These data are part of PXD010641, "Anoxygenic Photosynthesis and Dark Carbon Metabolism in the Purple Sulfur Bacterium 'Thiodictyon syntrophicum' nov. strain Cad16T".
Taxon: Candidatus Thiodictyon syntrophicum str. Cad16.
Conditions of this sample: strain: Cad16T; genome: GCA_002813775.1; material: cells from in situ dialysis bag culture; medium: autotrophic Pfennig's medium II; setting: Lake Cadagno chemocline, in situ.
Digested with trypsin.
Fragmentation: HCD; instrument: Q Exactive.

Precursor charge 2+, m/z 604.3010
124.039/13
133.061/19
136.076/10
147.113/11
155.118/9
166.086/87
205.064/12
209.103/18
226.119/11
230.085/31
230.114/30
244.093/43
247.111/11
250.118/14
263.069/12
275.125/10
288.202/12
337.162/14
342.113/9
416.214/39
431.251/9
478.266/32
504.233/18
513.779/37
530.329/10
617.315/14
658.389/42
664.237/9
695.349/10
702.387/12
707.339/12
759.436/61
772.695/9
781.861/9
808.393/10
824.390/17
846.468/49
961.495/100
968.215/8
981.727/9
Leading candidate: VM[Oxidation]DSTGALEIR
Est. probability: 0.99
Molecular formula: C49H86N14O19S; Theoretical neutral mass: 1206.5914 Da; Bond coverage: 6 of 10; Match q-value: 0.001; Source protein: Dihydrolipoyl dehydrogenase (THSYN_19235, A0A2K8UBB2); Taxon: Candidatus Thiodictyon; Neutral mass: 1206.587 Da; Order not fixed by the main ion series: V1-M2, G6-A7, L8-E9, I10-R11
What each peak is: {"230.114": "internal TGA", "247.111": "b2", "288.202": "y2", "530.329": "y4", "658.389": "y6", "759.436": "y7", "846.468": "y8", "961.495": "y9"}